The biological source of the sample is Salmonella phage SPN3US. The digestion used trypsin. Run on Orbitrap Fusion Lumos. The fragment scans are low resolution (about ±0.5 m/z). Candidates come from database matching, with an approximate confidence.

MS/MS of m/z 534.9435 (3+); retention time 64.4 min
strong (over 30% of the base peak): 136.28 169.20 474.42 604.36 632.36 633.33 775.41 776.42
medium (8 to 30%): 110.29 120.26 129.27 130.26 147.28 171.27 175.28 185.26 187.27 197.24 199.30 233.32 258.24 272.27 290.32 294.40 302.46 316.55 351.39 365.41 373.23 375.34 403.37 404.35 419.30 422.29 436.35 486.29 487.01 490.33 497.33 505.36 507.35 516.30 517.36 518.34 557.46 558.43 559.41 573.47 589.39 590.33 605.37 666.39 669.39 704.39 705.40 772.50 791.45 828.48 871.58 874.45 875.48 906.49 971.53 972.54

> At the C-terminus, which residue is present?
Lysine, symbol K.

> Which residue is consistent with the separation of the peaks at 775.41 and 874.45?
The gap comes to 99.04. The residue that fits is valine (V), residue mass 99.07.

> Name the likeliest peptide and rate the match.
DRFNVPVADADLE[Methyl]K - 85%

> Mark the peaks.
b_5	632.36
a_5	604.36
y_7	775.41
b_5 isotope	633.33
y_7 isotope	776.42
y_9++	486.29
b_6++	365.41
y_5	589.39
y_6	704.39
b_2 or y_2-H2O	272.27
y_8	874.45
immonium F	120.26
y_4	518.34
y_3	403.37
y_9	971.53
y_1	147.28
y_2	290.32
y_12++	666.39
y_8 isotope	875.48
b_7	828.48
b_3	419.30
b_4-NH3	516.30
y_6 isotope	705.40

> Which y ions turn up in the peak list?
y1, y2, y3, y4, y5, y6, y7, y8, y9 and y12.